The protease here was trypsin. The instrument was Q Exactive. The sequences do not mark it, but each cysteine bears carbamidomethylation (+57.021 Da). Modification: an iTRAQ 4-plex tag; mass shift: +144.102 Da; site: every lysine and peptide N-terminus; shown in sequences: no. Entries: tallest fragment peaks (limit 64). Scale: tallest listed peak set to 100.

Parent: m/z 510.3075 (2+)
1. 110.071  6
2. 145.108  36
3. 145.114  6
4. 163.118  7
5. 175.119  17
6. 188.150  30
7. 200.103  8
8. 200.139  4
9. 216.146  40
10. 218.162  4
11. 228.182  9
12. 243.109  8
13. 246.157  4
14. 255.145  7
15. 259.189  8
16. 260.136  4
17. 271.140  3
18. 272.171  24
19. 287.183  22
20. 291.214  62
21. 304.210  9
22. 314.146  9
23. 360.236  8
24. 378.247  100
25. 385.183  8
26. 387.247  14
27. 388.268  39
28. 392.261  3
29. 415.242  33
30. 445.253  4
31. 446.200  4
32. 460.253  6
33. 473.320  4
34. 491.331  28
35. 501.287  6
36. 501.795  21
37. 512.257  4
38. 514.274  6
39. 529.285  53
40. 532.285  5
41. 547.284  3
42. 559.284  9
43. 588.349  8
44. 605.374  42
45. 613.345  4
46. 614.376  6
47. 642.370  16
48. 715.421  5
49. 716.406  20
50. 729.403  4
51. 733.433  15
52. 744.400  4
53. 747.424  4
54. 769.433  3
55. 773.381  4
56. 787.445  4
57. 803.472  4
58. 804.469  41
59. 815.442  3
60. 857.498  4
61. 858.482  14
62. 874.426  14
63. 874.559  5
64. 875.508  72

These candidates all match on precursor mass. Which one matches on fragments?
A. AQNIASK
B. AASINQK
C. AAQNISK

Candidate C. Ion matches (b and y): 6 for A, 6 for B and 12 for C.

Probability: 99%
Fragment assignments: 145.108: whole tag, 188.150: a1+, 200.103: internal-AQ, 216.146: b1+, 243.109: internal-QN, 259.189: a2+, 287.183: b2+, 291.214: y1+, 314.146: internal-AQN, 360.236: y2-H2O+, 378.247: y2+, 387.247: a3+, 415.242: b3+, 473.320: y3-H2O+, 491.331: y3+, 501.287: a4+, 501.795: precursor-NH3++, 512.257: b4-NH3+, 529.285: b4+, 588.349: y4-NH3+, 605.374: y4+, 614.376: a5+, 642.370: b5+, 715.421: y5-H2O+, 716.406: y5-NH3+, 729.403: b6+, 733.433: y5+, 787.445: y6-NH3+, 804.469: y6+